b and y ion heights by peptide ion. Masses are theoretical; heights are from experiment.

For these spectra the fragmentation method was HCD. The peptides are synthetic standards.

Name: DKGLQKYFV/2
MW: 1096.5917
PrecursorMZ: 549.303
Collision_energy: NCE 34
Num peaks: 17
118.086 45 y1
244.129 47 b2
265.155 100 y2
301.151 17 b3
414.235 18 b4
417.229 17 b7++
428.218 4 y3
490.764 27 b8++
491.790 30 y8++
542.293 16 b5
556.313 31 y4
670.388 26 b6
684.372 13 y5
797.456 8 y6
833.452 25 b7
854.477 30 y7
980.520 9 b8

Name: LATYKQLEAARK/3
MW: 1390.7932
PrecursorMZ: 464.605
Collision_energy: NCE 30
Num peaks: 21
147.113 4 y1
185.128 35 b2
223.148 5 y4++
286.176 4 b3
303.214 3 y2
344.211 2 y6++
374.251 9 y3
408.240 5 y7++
445.288 34 y4
472.288 38 y8++
553.819 28 y9++
574.331 31 y5
577.334 1 b5
604.343 100 y10++
623.351 2 b11++
639.862 78 y11++
687.415 28 y6
705.393 7 b6
815.473 28 y7
818.477 1 b7
943.568 7 y8

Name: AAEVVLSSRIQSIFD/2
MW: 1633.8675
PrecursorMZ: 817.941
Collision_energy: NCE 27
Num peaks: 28
134.045 2 y1
143.081 15 b2
272.124 41 b3
281.113 100 y2
371.193 55 b4
394.197 5 y3
457.259 5 b9++
470.261 41 b5
481.229 10 y4
513.801 5 b10++
577.830 9 b11++
583.345 18 b6
609.288 7 y5
621.346 27 b12++
670.377 5 b7
677.888 3 b13++
722.372 4 y6
878.473 7 y7
913.510 24 b9
965.505 16 y8
1026.594 32 b10
1052.537 46 y9
1154.653 53 b11
1165.621 44 y10
1241.685 27 b12
1264.690 31 y11
1354.769 49 b13
1363.758 5 y12

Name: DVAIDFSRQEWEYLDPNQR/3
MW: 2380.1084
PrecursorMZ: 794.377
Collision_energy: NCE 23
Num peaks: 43
175.119 2 y1
215.103 33 b2
257.640 8 y4++
286.140 51 b3
315.154 1 y5++
371.696 3 y6++
399.224 15 b4
417.220 2 y3
453.227 9 y7++
514.273 100 y4
516.759 1 b9++
517.749 2 y8++
581.280 7 b10++
610.788 5 y9++
629.300 74 y5
661.319 4 b6
674.320 16 b11++
738.841 48 b12++
739.339 33 y11++
742.384 43 y6
748.351 2 b7
817.390 5 y12++
820.373 22 b13++
860.906 14 y13++
876.915 6 b14++
904.452 5 b8
905.448 46 y7
934.429 23 b15++
982.955 4 b16++
991.953 76 y15++
1032.511 6 b9
1034.490 22 y8
1039.976 3 b17++
1048.495 35 y16++
1084.014 51 y17++
1133.548 2 y18++
1161.553 27 b10
1220.569 7 y9
1347.633 13 b11
1349.612 2 y10
1476.675 18 b12
1477.671 12 y11
1639.739 3 b13

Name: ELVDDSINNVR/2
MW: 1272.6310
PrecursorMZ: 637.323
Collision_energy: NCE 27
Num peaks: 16
175.119 9 y1
243.134 50 b2
274.187 7 y2
342.202 6 b3
388.230 8 y3
457.229 2 b4
502.273 37 y4
516.259 9 y9++
572.256 2 b5
572.801 3 y10++
615.357 19 y5
659.288 1 b6
702.389 35 y6
817.416 37 y7
932.443 100 y8
1031.512 59 y9

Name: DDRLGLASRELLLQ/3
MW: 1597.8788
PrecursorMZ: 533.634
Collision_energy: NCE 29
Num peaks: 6
147.076 46 y1
260.160 13 y2
557.286 6 b10++
613.828 19 b11++
670.370 86 b12++
726.912 100 b13++

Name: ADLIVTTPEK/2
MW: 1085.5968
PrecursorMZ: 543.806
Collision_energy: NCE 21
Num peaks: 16
147.113 1 y1
187.071 6 b2
300.155 43 b3
373.208 8 y3
394.232 1 y7++
413.239 31 b4
450.774 13 y8++
474.256 14 y4
512.308 12 b5
575.304 36 y5
613.356 5 b6
674.372 100 y6
714.403 1 b7
787.456 34 y7
900.540 11 y8
1015.567 2 y9

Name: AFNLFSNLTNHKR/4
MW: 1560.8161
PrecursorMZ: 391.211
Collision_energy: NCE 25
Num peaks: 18
175.119 15 y1
219.113 19 b2
277.662 3 y4++
303.214 6 y2
328.185 23 y5++
333.156 60 b3
372.868 2 y9+++
384.727 27 y6++
440.273 11 y3
441.749 27 y7++
446.240 25 b4
485.265 100 y8++
554.316 13 y4
558.799 17 y9++
593.308 2 b5
615.341 3 y10++
655.363 24 y5
768.448 8 y6